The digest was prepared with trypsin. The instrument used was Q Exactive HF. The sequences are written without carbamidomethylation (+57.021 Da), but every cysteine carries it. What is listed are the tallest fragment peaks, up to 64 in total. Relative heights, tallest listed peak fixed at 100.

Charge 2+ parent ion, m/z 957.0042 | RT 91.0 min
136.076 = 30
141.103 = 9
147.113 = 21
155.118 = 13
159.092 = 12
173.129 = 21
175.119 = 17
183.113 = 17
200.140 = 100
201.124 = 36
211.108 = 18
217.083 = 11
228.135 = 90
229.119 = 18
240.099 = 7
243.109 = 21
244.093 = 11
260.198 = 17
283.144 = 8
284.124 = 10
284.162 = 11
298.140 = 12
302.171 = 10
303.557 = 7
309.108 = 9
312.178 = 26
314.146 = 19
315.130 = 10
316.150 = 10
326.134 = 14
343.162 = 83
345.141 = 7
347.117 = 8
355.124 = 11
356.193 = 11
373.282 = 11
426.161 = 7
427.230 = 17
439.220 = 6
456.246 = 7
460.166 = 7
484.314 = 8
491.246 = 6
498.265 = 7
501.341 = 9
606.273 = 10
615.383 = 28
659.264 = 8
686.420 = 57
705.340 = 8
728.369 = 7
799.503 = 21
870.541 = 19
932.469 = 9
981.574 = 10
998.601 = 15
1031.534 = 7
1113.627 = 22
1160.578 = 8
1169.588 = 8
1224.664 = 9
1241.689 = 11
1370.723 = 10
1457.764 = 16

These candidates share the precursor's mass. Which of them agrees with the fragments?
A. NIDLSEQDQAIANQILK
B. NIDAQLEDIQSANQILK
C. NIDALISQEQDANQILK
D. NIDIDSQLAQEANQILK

Best fit: A

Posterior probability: 99%
Fragment matches: 200.140 -> a2, 228.135 -> b2, 343.162 -> b3, 686.420 -> y6, 201.124 -> internal LS, 615.383 -> y5, 1113.627 -> y10, 173.129 -> internal LS-CO, 799.503 -> y7, 147.113 -> y1, 243.109 -> internal NQ, 870.541 -> y8, 314.146 -> internal ANQ, 229.119 -> internal ID, 211.108 -> b2-NH3, 183.113 -> internal LS-H2O, 260.198 -> y2, 427.230 -> internal IANQ, 1457.764 -> y13, 998.601 -> y9, 326.134 -> b3-NH3, 298.140 -> internal DLS-H2O, 356.193 -> internal NQI, 373.282 -> y3, 217.083 -> internal SE, 244.093 -> internal QD, 1241.689 -> y11, 316.150 -> internal DLS, 981.574 -> y9-NH3, 315.130 -> internal DQA, 1370.723 -> y12, 501.341 -> y4, 1224.664 -> y11-NH3, 484.314 -> y4-NH3, 460.166 -> internal SEQD, 456.246 -> b4, 345.141 -> internal SEQ, 439.220 -> b4-NH3